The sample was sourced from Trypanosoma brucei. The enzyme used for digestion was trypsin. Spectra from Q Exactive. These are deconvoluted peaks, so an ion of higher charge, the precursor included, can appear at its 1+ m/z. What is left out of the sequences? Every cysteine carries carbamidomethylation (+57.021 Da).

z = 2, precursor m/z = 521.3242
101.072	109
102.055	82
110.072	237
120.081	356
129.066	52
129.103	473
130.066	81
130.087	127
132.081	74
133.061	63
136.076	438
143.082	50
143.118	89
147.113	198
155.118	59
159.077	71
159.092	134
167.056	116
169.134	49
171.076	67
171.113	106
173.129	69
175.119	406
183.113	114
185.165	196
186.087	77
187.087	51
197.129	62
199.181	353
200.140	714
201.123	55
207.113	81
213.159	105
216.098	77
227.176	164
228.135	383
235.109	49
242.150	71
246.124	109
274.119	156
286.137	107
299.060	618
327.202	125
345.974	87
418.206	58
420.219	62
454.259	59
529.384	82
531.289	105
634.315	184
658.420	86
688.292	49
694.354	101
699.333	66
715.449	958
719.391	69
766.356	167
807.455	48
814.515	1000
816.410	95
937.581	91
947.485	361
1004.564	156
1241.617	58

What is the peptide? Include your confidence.
NLVGEIIKR, 0.99

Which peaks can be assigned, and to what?
- imm(E), 102.06
- y_1, 175.12
- a_2, 200.14
- b_2, 228.14
- b_3, 327.20
- y_4, 529.38
- y_5, 658.42
- y_6, 715.45
- y_7, 814.52

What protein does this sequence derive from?
Nucleoside diphosphate kinase (Tb11.01.7800, Q381H3), residues 18 to 26.